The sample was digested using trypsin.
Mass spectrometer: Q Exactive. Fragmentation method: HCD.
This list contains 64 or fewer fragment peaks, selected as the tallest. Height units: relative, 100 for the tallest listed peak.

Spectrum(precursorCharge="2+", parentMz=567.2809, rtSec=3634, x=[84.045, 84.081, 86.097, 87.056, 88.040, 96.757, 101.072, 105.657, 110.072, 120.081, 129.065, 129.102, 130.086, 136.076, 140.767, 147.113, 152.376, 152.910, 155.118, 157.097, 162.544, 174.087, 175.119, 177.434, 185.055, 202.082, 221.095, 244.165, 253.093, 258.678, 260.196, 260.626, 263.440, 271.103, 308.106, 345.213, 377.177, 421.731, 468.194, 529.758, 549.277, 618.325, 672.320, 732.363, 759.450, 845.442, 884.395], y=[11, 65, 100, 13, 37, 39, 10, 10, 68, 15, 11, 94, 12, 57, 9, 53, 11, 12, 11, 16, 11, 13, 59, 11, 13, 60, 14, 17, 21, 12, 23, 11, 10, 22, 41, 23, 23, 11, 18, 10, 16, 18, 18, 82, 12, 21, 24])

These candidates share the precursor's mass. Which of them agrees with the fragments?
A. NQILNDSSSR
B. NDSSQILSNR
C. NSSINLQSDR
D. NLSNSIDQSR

It is C, NSSINLQSDR.

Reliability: very high, 99%
Interpreted peaks:
y1: 175.119
y3: 377.177
y5: 618.325
y6: 732.363
y7: 845.442
b2: 202.082
b2-NH3: 185.055
b3-H2O: 271.103
a1: 87.056
a2: 174.087
imm Q-NH3: 84.045
imm L/I: 86.097
imm D: 88.040
imm Q: 101.072